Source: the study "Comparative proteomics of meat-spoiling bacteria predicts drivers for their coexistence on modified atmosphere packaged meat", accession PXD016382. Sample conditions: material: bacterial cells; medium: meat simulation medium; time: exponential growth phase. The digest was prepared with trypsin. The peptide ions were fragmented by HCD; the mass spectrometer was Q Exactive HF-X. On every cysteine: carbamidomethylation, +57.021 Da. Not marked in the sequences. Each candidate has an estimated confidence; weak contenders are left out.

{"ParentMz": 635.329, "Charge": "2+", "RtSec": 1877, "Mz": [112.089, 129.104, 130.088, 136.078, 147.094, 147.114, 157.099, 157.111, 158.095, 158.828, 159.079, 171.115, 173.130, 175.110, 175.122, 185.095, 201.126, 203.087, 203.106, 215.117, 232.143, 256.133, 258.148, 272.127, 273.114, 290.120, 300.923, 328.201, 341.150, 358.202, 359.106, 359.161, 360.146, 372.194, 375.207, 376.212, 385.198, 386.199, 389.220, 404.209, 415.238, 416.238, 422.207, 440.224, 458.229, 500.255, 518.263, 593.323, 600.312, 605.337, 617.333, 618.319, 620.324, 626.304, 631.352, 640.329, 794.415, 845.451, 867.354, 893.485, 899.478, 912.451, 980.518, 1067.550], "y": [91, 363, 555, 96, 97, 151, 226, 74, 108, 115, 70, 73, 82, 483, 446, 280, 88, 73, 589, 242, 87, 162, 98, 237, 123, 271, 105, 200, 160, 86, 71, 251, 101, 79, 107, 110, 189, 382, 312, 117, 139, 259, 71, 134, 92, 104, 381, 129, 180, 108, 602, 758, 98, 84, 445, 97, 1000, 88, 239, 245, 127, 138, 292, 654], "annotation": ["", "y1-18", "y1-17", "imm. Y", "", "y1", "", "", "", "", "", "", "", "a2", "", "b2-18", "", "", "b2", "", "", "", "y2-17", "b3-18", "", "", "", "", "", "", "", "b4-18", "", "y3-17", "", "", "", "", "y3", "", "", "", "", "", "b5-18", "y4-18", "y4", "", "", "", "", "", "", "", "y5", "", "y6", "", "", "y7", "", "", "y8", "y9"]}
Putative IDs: {"TTSSVYIENQK": "99%"}
Chemical formula: C54H88N14O21 | Theoretical neutral mass: 1268.6248 Da | Share of listed intensity explained: 48% | Taxon: Carnobacterium maltaromaticum | Observed mass: 1268.643 Da | Residues whose order the peaks leave open: N9-Q10